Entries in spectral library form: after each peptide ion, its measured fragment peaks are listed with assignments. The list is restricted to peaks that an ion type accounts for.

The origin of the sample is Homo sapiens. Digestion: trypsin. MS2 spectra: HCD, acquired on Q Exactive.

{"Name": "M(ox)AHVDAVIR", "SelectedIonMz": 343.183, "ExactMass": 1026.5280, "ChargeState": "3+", "moz": [72.081,86.097,88.040,110.072,158.092,175.119,209.105,271.177,288.203,292.141,387.272,391.209,458.309,506.234,573.338,577.274,672.408], "intensity": [100,48,5,27,6,53,10,14,97,34,32,10,33,9,19,9,8], "assignment": ["V immonium","L/I immonium","D immonium","H immonium","y1-NH3","y1","int AH","y2-NH3","y2","b3-CH4SO","y3","b4-CH4SO","y4","b5-CH4SO","y5","b6-CH4SO","y6"]}
Probability correct: 99%

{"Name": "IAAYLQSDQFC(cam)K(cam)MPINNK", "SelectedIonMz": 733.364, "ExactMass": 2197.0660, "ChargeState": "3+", "moz": [157.134,185.129,207.113,211.145,235.109,242.151,249.160,256.166,261.156,277.156,306.145,331.125,348.194,375.200,391.236,419.231,568.310,585.336,642.361,716.376,769.866,824.877,825.381,833.888,881.922,890.436,901.499,971.961,1007.465,1061.530,1208.594], "intensity": [50,100,35,9,27,8,20,43,16,6,25,13,15,26,22,16,16,74,33,23,16,13,23,16,13,18,15,6,7,27,20], "assignment": ["a2","b2","int AY-CO","int PI","int AY","int LQ","int YL-CO","b3","y2","int YL","int AAY","int QSD","int AYL","y3","a4","b4","y5-NH3","y5","b6-H2O","y6","y12 2+","y13-H2O 2+","y13-NH3 2+","y13 2+","y14-NH3 2+","y14 2+","y7","y15 2+","y16 2+","y8","y9"]}
Probability correct: 90%